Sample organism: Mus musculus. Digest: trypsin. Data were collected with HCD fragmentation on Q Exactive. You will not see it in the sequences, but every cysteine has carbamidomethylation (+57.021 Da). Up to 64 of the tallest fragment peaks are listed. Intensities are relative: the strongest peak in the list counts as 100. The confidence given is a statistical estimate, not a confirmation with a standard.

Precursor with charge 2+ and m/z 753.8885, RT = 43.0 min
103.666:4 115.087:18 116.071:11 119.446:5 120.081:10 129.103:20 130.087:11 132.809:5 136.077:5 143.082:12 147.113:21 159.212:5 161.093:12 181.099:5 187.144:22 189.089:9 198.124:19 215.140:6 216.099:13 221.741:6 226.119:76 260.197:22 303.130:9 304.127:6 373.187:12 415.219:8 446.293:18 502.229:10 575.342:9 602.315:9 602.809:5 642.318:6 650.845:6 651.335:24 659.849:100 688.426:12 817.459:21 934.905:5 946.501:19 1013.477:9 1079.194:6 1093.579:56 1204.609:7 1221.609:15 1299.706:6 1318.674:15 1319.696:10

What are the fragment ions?
147.113 -> y1 +K | 260.197 -> y2 +L | 446.293 -> y4 +SV | 575.342 -> y5 +E | 688.426 -> y6 +L | 817.459 -> y7 +E | 946.501 -> y8 +E | 1093.579 -> y9 +F | 1318.674 -> y11 +PQ | 659.849 -> y11++ | 189.089 -> b2 +ST | 129.103 -> y1-H2O | 130.087 -> y1-NH3 | 1204.609 -> y10-NH3 | 602.315 -> y10-H2O++ | 602.809 -> y10-NH3++ | 650.845 -> y11-H2O++ | 651.335 -> y11-NH3++ | 161.093 -> a2 | 198.124 -> internal-PQ-CO | 226.119 -> internal-PQ | 373.187 -> internal-PQF | 502.229 -> internal-PQFE | 120.081 -> Imm-F

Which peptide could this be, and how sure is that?
STPQFEELESVLK - firm, 99%

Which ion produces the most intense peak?
The signal at m/z 659.849 is annotated y11++: the last 11 residues (PQFEELESVLK), charge 2+.

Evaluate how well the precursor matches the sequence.
Theoretical m/z = 753.8879, thus error = +0.7 ppm.

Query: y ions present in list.
y1, y2, y4, y5, y6, y7, y8, y9 and y11.